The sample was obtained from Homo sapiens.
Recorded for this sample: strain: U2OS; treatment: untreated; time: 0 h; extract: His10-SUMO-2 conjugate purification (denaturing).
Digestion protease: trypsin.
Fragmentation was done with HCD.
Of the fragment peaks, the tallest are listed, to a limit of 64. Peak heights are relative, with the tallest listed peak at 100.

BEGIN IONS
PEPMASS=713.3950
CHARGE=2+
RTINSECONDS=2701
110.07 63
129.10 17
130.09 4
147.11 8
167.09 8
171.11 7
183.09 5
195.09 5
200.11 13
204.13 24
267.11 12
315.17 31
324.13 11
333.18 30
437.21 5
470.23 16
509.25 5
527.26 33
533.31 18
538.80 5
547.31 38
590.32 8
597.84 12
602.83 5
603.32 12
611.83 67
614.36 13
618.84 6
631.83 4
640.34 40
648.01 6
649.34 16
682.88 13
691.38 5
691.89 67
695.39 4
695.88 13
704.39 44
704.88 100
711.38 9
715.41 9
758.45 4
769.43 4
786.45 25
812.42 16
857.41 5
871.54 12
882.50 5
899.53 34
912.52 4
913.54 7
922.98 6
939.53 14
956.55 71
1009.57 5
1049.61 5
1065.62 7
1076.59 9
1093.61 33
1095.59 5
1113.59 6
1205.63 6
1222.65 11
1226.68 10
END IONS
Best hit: [Carbamyl]-RISTITALGHEGK (prob. 99%)
PTMs: carbamylation on the N-terminus
Molecular formula: C60H104N20O20
Mass error: +1.3 ppm
Intensity explained: 80%
Bond coverage: 10 of 12
Source protein: Remodeling and spacing factor 1 (RSF1, Q96T23)
Location: 427-439
Protein's organism: Homo sapiens
Identified fragments: [(110.07, "imm(H)"), (129.10, "y1-H2O"), (130.09, "y1-NH3"), (147.11, "y1"), (167.09, "internal-GH-CO"), (171.11, "internal-LG"), (195.09, "internal-GH"), (200.11, "b1"), (204.13, "y2"), (267.11, "internal-HE"), (315.17, "y3-H2O"), (324.13, "internal-GHE"), (333.18, "y3"), (437.21, "internal-LGHE"), (470.23, "y4"), (509.25, "y5-H2O"), (527.26, "y5"), (538.80, "b10-NH3^2"), (547.31, "b10^2"), (602.83, "b11-H2O^2"), (603.32, "b11-NH3^2"), (611.83, "b11^2"), (614.36, "b5"), (631.83, "b12-NH3^2"), (640.34, "y6"), (704.39, "prec-H2O^2"), (704.88, "prec-NH3^2"), (711.38, "y7"), (715.41, "b6"), (758.45, "a7"), (786.45, "b7"), (812.42, "y8"), (871.54, "a8"), (882.50, "b8-NH3"), (899.53, "b8"), (939.53, "b9-NH3"), (956.55, "b9"), (1076.59, "b10-NH3"), (1093.61, "b10"), (1113.59, "y11"), (1205.63, "b11-NH3"), (1222.65, "b11"), (1226.68, "y12")]